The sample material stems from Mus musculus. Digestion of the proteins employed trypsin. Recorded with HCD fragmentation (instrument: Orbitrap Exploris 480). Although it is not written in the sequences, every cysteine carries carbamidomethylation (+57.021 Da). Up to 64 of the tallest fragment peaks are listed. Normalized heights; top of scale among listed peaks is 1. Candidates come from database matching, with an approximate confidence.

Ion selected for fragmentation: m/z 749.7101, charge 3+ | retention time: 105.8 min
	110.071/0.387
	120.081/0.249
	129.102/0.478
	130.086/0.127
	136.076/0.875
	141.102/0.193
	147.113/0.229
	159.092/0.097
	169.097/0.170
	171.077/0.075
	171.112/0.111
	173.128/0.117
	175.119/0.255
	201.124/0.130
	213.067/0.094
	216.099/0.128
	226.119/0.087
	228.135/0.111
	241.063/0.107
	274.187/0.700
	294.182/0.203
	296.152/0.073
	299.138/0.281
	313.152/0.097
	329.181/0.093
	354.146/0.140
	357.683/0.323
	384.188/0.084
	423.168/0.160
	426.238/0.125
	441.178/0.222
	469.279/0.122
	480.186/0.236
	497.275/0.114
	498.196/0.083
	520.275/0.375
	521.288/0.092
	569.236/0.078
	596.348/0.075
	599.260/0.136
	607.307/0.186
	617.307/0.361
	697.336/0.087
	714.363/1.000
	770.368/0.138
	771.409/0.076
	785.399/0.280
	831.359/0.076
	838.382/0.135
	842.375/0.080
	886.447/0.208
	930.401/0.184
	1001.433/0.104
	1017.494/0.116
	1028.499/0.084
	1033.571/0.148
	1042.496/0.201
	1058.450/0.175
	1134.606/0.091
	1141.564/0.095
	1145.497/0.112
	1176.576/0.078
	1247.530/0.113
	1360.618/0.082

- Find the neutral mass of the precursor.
  The m/z less the proton mass (1.00728), all multiplied by 3, is 2246.108 Da.

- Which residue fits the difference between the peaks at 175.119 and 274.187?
  They sit 99.068 apart, and that matches valine (V) (residue mass 99.068).

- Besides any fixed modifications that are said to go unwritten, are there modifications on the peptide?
  Modifications to report: none.

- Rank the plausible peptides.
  {"APTNIVYKIDDMTAPPMDVR": "very strong"}

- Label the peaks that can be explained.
  y6 (714.363), imm(Y) (136.076), y2 (274.187), YKID internal (520.275), y5 (617.307), y6++ (357.683), y7 (785.399), y1 (175.119), PPMD internal (441.178), y8 (886.447), a2 (141.102), b11-NH3++ (607.307), b2 (169.097), TN internal (216.099), PTNI internal (426.238), a5 (469.279), y9 (1017.494), b5 (497.275), y11 (1247.530), NI internal (228.135), PTN internal (313.152), TNI internal (329.181), y6-NH3 (697.336), b19-NH3++ (1028.499), b4 (384.188), y12 (1360.618), b6 (596.348)

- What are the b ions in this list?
  b2, b4, b5 and b6.

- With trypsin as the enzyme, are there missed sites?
  1 (after K8).

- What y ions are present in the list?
  y1, y2, y5, y6, y7, y8, y9, y11 and y12.